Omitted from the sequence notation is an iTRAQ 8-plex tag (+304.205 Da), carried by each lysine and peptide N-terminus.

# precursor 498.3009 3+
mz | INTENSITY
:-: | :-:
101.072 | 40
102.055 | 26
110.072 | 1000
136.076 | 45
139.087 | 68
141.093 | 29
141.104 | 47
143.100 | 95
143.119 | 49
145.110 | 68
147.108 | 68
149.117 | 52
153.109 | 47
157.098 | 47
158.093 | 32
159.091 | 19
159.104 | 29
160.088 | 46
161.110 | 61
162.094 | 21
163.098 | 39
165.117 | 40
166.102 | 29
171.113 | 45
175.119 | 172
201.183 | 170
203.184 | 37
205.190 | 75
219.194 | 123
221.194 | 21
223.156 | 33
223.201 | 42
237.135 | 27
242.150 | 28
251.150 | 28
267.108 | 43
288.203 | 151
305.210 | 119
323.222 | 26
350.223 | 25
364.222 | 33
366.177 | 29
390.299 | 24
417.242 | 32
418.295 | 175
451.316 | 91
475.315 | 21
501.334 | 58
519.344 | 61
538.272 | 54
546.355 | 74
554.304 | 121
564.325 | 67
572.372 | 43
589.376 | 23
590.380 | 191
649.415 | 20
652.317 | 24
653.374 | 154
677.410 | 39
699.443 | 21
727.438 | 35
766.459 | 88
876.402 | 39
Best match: ITAHLVHELR
Est. probability: 99%
Close rivals: none
Molecular formula: C60[13C]7H113N20[15N]O17; Precursor mass error: -1.3 ppm; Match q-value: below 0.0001; Neutral mass: 1491.881 Da
Annotation:
| m/z | ion |
|---|---|
| 175.119 | y1+ |
| 288.203 | y2+ |
| 417.242 | y3+ |
| 554.304 | y4+ |
| 653.374 | y5+ |
| 766.459 | y6+ |
| 418.295 | b1+ |
| 519.344 | b2+ |
| 590.380 | b3+ |
| 727.438 | b4+ |
| 364.222 | b4++ |
| 158.093 | y1-NH3+ |
| 501.334 | b2-H2O+ |
| 572.372 | b3-H2O+ |
| 390.299 | a1+ |
| 699.443 | a4+ |
| 223.156 | internal-HL-CO |
| 237.135 | internal-VH |
| 251.150 | internal-HL |
| 267.108 | internal-HE |
| 366.177 | internal-VHE |
| 102.055 | E immonium |
| 110.072 | H immonium |
| 305.210 | intact tag |
Probably mixed in: TTGLVGLAVSHNPHER, charge 4, m/z 498.78; its peaks: y4+ 538.272, b3+ 564.325, y5+ 652.317, b4+ 677.410, y7+ 876.402

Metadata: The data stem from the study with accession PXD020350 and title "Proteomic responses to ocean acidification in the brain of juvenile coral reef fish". organism=Acanthochromis polyacanthus. Proteins were digested with trypsin. The peptides were measured on Q Exactive HF.